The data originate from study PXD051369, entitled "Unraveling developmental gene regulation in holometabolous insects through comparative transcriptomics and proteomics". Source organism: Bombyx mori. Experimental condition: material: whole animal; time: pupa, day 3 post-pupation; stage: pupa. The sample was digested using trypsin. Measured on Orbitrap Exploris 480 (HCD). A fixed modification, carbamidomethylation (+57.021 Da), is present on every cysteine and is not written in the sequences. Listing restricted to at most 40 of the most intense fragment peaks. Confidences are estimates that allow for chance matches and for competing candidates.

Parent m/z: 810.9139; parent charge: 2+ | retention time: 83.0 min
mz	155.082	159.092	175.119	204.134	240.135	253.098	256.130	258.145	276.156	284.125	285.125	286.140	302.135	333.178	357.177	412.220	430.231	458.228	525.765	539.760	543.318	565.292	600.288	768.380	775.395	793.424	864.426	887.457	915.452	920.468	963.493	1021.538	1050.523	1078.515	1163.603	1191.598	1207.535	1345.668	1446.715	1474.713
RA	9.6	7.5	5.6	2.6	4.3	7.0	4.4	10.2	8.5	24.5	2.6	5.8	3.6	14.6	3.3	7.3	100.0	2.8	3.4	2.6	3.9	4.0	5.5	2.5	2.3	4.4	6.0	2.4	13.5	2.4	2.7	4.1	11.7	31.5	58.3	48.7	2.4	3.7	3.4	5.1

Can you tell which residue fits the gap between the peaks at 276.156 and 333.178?
Observed 57.022, residue mass 57.021, matched to glycine (G).

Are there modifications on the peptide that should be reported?
No.

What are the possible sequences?
AGWERPAFYIPGEK
ID confidence: very strong, 99%

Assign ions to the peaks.
430.231	y4
1163.603	a10
1191.598	b10
1078.515	b9
284.125	internal PGE
333.178	y3
915.452	b8
1050.523	a9
258.145	y2-H2O
155.082	internal PG
276.156	y2
159.092	immonium W
412.220	y4-H2O
600.288	b5
1474.713	b13
1021.538	y9
543.318	y5
1345.668	b12
1446.715	a13
458.228	b8²⁺
539.760	b9²⁺
768.380	b7
887.457	a8
775.395	y13²⁺